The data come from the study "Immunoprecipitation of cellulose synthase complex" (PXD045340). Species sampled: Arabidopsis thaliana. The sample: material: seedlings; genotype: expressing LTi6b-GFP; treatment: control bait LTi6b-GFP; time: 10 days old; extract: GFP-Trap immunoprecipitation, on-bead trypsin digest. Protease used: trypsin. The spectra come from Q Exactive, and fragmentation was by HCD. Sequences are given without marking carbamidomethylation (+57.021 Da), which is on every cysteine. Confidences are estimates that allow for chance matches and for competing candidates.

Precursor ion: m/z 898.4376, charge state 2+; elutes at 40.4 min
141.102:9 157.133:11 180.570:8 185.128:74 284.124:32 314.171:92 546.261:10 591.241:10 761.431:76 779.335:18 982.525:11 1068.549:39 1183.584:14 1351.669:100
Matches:
1) LAEMPADSGYPAYLAAR: 0.90
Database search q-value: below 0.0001
Neutral mass: 1794.861 Da
Peaks accounted for:
141.102 9 ?
157.133 11 a2
180.570 8 ?
185.128 74 b2
284.124 32 int(PAD)
314.171 92 b3
546.261 10 ?
591.241 10 int(PADSGY)
761.431 76 y7
779.335 18 ?
982.525 11 ?
1068.549 39 y10
1183.584 14 y11
1351.669 100 y13